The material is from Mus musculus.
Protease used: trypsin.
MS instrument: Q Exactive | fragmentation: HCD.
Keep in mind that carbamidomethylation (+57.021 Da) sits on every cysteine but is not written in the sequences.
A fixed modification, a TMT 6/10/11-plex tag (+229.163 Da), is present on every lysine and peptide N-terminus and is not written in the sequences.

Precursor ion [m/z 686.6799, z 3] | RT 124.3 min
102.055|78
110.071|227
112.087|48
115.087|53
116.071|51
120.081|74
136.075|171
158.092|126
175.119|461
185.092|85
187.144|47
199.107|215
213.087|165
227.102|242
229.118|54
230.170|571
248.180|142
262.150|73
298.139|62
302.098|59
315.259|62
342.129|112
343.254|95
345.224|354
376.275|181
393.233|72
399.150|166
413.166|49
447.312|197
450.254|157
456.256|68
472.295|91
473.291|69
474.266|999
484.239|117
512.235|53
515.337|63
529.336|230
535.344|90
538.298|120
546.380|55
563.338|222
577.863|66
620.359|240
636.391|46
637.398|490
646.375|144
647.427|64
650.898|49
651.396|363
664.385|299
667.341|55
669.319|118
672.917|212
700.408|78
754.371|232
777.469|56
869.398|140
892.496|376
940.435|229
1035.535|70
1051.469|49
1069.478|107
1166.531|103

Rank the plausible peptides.
YGLTLDPEADSEYLSR (99%)

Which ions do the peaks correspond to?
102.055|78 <immonium E>
110.071|227 <unassigned>
112.087|48 <immonium R-NH3>
115.087|53 <unassigned>
116.071|51 <unassigned>
120.081|74 <unassigned>
136.075|171 <immonium Y>
158.092|126 <y1-NH3>
175.119|461 <y1>
185.092|85 <unassigned>
187.144|47 <unassigned>
199.107|215 <unassigned>
213.087|165 <unassigned>
227.102|242 <unassigned>
229.118|54 <unassigned>
230.170|571 <whole tag>
248.180|142 <unassigned>
262.150|73 <y2>
298.139|62 <PEA internal>
302.098|59 <unassigned>
315.259|62 <unassigned>
342.129|112 <DPE internal>
343.254|95 <unassigned>
345.224|354 <unassigned>
376.275|181 <unassigned>
393.233|72 <b1>
399.150|166 <unassigned>
413.166|49 <DPEA internal>
447.312|197 <unassigned>
450.254|157 <b2>
456.256|68 <unassigned>
472.295|91 <unassigned>
473.291|69 <unassigned>
474.266|999 <unassigned>
484.239|117 <unassigned>
512.235|53 <unassigned>
515.337|63 <unassigned>
529.336|230 <unassigned>
535.344|90 <a3>
538.298|120 <y4>
546.380|55 <unassigned>
563.338|222 <b3>
577.863|66 <unassigned>
620.359|240 <unassigned>
636.391|46 <a4>
637.398|490 <unassigned>
646.375|144 <b4-H2O>
647.427|64 <unassigned>
650.898|49 <unassigned>
651.396|363 <unassigned>
664.385|299 <b4>
667.341|55 <y5>
669.319|118 <unassigned>
672.917|212 <unassigned>
700.408|78 <unassigned>
754.371|232 <y6>
777.469|56 <b5>
869.398|140 <y7>
892.496|376 <b6>
940.435|229 <y8>
1035.535|70 <unassigned>
1051.469|49 <y9-H2O>
1069.478|107 <y9>
1166.531|103 <y10>

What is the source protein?
Supervillin (Svil, Q8K4L3), residues 115 to 130.

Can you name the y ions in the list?
y1, y2, y4, y5, y6, y7, y8, y9 and y10.

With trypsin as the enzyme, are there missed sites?
No.

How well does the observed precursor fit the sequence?
The mass error is +1.1 ppm, as the calculated m/z is 686.6791.